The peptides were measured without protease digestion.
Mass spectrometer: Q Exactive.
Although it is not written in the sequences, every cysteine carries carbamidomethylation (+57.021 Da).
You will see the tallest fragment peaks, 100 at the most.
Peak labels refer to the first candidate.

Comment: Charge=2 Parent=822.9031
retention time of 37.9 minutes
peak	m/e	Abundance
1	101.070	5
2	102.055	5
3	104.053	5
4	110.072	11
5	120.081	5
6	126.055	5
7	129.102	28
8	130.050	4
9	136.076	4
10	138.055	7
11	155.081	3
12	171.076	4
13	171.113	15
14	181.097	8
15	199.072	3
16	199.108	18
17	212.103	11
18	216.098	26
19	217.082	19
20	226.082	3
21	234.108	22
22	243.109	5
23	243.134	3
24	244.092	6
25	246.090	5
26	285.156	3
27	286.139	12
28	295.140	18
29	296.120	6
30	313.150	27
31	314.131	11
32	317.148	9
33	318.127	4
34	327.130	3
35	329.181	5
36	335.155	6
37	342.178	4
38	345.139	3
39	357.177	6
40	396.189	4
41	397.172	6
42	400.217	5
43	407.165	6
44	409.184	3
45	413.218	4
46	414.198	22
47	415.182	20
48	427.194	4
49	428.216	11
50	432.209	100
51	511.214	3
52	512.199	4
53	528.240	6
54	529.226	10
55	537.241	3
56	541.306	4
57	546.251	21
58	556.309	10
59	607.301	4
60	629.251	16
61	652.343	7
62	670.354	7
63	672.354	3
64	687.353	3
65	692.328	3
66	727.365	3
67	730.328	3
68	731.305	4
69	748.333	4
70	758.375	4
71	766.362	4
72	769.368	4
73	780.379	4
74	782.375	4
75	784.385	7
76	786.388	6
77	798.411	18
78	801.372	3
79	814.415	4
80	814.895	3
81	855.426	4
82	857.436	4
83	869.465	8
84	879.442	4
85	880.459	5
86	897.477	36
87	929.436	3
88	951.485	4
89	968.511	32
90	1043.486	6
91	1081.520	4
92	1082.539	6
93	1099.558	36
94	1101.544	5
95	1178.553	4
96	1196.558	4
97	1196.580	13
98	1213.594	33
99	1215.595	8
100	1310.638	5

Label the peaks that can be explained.
y2 +NT 234.11; y3 +T 335.16; y4 +P 432.21; y5 +N 546.25; y7 +AM 748.33; y15 2+ 766.36; b2 +IG 171.11; b3 +D 286.14; b4 +A 357.18; b5 +A 428.22; b6 +K 556.31; b7 +N 670.35; b8 +Q 798.41; b9 +V 897.48; b10 +A 968.51; b11 +M 1099.56; b12 +N 1213.59; b12 2+ 607.30; b13 +P 1310.64; y1-H2O 102.06; y2-H2O 216.10; y2-NH3 217.08; y3-H2O 317.15; y3-NH3 318.13; y4-H2O 414.20; y4-NH3 415.18; y5-H2O 528.24; y5-NH3 529.23; y7-NH3 731.31; b7-H2O 652.34; b9-NH3 880.46; b10-NH3 951.49; b11-NH3 1082.54; b12-NH3 1196.58; a4 329.18; a5 400.22; int PT-H2O 181.10; int PT 199.11; int NP 212.10; int NQ 243.11; int GDA 244.09; int MN 246.09; int NPT-H2O 295.14; int NPT 313.15; int NQV 342.18; int NPTN 427.19; Q immonium 101.07; M immonium 104.05

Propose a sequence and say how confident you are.
1. IGDAAKNQVAMNPTNT	firm, 99%

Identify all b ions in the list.
b2, b3, b4, b5, b6, b7, b8, b9, b10, b11, b12 and b13.

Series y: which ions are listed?
y2, y3, y4, y5, y7 and y15.